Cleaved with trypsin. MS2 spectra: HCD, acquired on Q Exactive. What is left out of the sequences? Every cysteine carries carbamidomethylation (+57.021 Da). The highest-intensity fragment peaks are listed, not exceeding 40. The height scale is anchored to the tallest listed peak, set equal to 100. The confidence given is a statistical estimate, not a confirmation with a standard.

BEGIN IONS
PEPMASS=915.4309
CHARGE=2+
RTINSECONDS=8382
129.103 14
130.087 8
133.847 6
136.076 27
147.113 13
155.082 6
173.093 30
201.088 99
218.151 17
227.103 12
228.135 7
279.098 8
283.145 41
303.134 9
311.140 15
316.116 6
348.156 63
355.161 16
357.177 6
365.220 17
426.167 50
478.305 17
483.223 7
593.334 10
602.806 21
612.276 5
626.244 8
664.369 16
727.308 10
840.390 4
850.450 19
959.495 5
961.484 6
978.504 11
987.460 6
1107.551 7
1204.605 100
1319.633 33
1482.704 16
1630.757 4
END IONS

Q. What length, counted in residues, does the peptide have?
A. Residue count: 15.

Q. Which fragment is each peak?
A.
- y1, 147.113
- y2, 218.151
- y3, 365.220
- y4, 478.305
- y5, 593.334
- y6, 664.369
- y7, 850.450
- y8, 978.504
- y9, 1107.551
- y10, 1204.605
- y10^2+, 602.806
- y11, 1319.633
- y12, 1482.704
- b2, 201.088
- b3, 348.156
- b5, 626.244
- y1-H2O, 129.103
- y1-NH3, 130.087
- y8-NH3, 961.484
- a2, 173.093
- internal PE, 227.103
- internal YD, 279.098
- internal FY-CO, 283.145
- internal FY, 311.140
- internal PEQ, 355.161
- internal FYD, 426.167
- internal PEQWA, 612.276
- internal PEQWAD, 727.308
- Y immonium, 136.076

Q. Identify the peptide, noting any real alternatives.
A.
1. AEFYDPEQWADLFAK, probability 0.99

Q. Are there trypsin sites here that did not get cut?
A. Count: 0.

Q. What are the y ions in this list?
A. y1, y2, y3, y4, y5, y6, y7, y8, y9, y10, y11 and y12.

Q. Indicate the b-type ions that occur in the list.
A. b2, b3 and b5.

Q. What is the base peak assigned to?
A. m/z 1204.605 is y10: the last 10 residues (PEQWADLFAK), charge 1+.